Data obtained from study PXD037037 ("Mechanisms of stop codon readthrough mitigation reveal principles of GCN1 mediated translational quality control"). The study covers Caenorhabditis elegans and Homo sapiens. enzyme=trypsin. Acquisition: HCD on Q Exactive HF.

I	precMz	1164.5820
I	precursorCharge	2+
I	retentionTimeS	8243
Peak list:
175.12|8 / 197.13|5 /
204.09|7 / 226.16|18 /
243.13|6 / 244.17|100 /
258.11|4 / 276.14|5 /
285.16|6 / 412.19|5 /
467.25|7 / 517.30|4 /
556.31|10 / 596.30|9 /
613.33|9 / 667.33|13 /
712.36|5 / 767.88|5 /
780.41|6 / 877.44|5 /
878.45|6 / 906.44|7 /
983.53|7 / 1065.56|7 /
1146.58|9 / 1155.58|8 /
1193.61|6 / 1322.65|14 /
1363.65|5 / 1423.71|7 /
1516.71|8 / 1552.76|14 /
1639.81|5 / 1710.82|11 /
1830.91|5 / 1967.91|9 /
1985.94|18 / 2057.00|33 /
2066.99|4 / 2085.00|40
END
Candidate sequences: {"(-17.03)-QLLEEALERQETESATSSVPK": 0.99}
Modified residues: cyclisation to pyroglutamate on the N-terminus; Chemical formula: C98H162N26O39; Monoisotopic mass: 2327.1492 Da; Precursor mass error: +0.1 ppm; Backbone bonds with an ion: 14 of 20; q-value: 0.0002; Order taken from the database: Q1-E4, E8-R9, P20-K21
Assignments:
244.17,y2
517.30,y5
467.25,b4
596.30,b5
667.33,b6
780.41,b7
1065.56,b9
1193.61,b10
1322.65,b11
1423.71,b12
712.36,b12++
1552.76,b13
1639.81,b14
1710.82,b15
906.44,b16++
1985.94,b18
2085.00,b19
226.16,y2-H2O
767.88,b13-H2O++
1967.91,b18-H2O
2066.99,b19-H2O
197.13,a2
2057.00,a19
1155.58,p-H2O++
243.13,int(LE)
258.11,int(QE)